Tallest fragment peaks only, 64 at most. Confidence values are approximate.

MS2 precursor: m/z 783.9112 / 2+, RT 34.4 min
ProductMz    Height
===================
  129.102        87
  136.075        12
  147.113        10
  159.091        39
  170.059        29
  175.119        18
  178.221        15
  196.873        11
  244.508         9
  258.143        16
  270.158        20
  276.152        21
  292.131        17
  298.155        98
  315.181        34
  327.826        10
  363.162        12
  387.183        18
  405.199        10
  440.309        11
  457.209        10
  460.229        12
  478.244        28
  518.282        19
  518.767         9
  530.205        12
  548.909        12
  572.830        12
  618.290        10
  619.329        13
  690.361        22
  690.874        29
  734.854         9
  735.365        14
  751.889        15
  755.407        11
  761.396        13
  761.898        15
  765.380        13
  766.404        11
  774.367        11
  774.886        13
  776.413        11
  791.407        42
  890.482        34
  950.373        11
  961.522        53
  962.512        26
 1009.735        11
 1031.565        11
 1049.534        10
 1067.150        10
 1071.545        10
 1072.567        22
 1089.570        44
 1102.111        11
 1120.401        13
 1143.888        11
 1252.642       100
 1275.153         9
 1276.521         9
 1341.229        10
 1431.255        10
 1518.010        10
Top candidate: WKYQAVTATLEEK (almost certain, 99%)
Elemental formula: C72H111N17O22
Intensity explained: 62%
Annotated peaks: y1-H2O = 129.102; immonium Y = 136.075; y1 = 147.113; immonium W = 159.091; y2-H2O = 258.143; y2 = 276.152; int YQ = 292.131; b2-NH3 = 298.155; b2 = 315.181; y3-H2O = 387.183; y3 = 405.199; b3-H2O = 460.229; b3 = 478.244; y4 = 518.282; y5 = 619.329; y6 = 690.361; y12^2 = 690.874; b6 = 776.413; y7 = 791.407; y8 = 890.482; y9 = 961.522; b9 = 1049.534; y10-NH3 = 1072.567; y10 = 1089.570; y11 = 1252.642

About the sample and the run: Conditions of this sample: run type: standard. Fragment ions were generated by HCD. The peptides are synthetic standards.